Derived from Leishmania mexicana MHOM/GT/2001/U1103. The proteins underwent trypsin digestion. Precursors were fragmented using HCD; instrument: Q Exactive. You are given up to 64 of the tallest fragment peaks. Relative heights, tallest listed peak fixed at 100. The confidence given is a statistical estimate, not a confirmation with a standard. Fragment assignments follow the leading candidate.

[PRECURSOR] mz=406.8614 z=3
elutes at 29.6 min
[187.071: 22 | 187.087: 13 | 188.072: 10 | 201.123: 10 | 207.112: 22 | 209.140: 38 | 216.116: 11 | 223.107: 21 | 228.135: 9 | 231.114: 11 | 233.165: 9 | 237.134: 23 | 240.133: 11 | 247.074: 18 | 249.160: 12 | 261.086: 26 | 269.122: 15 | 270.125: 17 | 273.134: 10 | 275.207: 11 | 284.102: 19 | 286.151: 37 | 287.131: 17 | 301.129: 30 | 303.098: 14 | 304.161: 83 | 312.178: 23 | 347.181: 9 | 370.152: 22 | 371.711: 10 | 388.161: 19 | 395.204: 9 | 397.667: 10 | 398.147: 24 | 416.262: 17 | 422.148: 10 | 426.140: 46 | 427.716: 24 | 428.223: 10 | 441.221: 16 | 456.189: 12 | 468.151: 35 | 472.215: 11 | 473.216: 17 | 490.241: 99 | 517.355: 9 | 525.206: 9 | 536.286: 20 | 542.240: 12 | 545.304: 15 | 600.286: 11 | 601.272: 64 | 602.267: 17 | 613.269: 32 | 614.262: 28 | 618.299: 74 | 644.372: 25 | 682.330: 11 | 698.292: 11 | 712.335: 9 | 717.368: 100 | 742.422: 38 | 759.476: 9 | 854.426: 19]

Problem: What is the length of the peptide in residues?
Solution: Peptide length = 9 residues.

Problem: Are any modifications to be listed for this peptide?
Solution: No modifications to list.

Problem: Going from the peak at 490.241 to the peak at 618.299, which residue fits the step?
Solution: The residue matching the gap of 128.058 is glutamine (Q), residue mass 128.059.

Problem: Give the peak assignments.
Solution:
m/z 286.15: y2-H2O
m/z 287.13: y2-NH3
m/z 304.16: y2
m/z 370.15: int. SYH-H2O
m/z 388.16: int. SYH
m/z 427.72: y6 2+
m/z 473.22: y3-NH3
m/z 490.24: y3
m/z 600.29: y4-H2O
m/z 601.27: b5
m/z 618.30: y4
m/z 717.37: y5
m/z 854.43: y6

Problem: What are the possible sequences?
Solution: NSYHVQWER
P(correct): 0.99

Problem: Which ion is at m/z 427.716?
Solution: The peak at m/z 427.716 is assigned to y6 2+, which represents the last 6 residues (HVQWER), charge 2+.

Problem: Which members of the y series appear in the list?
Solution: y2, y3, y4, y5 and y6.

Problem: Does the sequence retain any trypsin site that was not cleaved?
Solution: There are none.